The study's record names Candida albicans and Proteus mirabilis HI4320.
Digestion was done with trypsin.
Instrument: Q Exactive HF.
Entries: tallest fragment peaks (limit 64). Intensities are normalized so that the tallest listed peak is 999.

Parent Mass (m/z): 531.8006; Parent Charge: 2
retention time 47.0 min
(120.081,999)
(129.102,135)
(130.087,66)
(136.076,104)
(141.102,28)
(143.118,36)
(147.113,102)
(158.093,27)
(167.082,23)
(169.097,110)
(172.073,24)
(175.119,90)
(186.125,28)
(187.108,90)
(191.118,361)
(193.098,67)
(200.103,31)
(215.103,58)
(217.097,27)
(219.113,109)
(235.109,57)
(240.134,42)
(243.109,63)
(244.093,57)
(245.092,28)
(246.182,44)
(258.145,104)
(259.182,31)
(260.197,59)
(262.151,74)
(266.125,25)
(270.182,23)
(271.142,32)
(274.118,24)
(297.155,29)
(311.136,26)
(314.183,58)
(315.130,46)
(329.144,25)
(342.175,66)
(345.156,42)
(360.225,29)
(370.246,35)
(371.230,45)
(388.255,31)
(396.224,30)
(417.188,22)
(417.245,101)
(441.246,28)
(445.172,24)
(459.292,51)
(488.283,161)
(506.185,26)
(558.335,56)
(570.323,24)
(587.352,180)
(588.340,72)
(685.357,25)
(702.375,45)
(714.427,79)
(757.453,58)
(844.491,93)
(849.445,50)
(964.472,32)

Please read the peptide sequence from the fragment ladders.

Converting the precursor at m/z 531.8006 (2+) to neutral mass gives 1061.587 Da.

y series (read from the C-terminus; start 19.018, water plus a proton):
y1 147.113: +128.095 = K
y2 246.182: +99.069 = V
y3 360.225: +114.043 = N
y4 417.245: +57.020 = G
y5 488.283: +71.038 = A
y6 587.352: +99.069 = V
y8 757.453: +170.101 = a gap that fits A + V, or G + L/I (order open)
y9 844.491: +87.038 = S
Gap from the last y ion to MH+: 218.10 = a gap that fits A + F (order open)

Putting the steps together: [gap 218.10]S[gap 170.101]VAGNVK. This is not a full sequence.

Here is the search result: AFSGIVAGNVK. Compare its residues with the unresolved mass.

The gap of 218.10 is AF, calculated 218.106.
The gap of 170.101 is GI, calculated 170.106.
Whole peptide: calculated 1061.587 Da, measured 1061.587.

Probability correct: 99%
Matched peaks: 120.081 -> imm F | 191.118 -> a2 | 587.352 -> y6 | 488.283 -> y5 | 129.102 -> y1-H2O | 219.113 -> b2 | 258.145 -> int SGI | 147.113 -> y1 | 417.245 -> y4 | 844.491 -> y9 | 342.175 -> int VAGN | 130.087 -> y1-NH3 | 243.109 -> int AGN | 757.453 -> y8 | 235.109 -> int FS | 246.182 -> y2 | 240.134 -> int SGI-H2O | 345.156 -> b4-H2O | 271.142 -> int GNV | 360.225 -> y3 | 217.097 -> int FS-H2O | 172.073 -> int GN | 570.323 -> y6-NH3 | 270.182 -> int GIV
Probably mixed in: VDFNEAQLK (2+, m/z 532.27): 215.103 -> b2 | 260.197 -> y2 | 388.255 -> y3 | 459.292 -> y4 | 588.340 -> y5 | 702.375 -> y6 | 849.445 -> y7 | 964.472 -> y8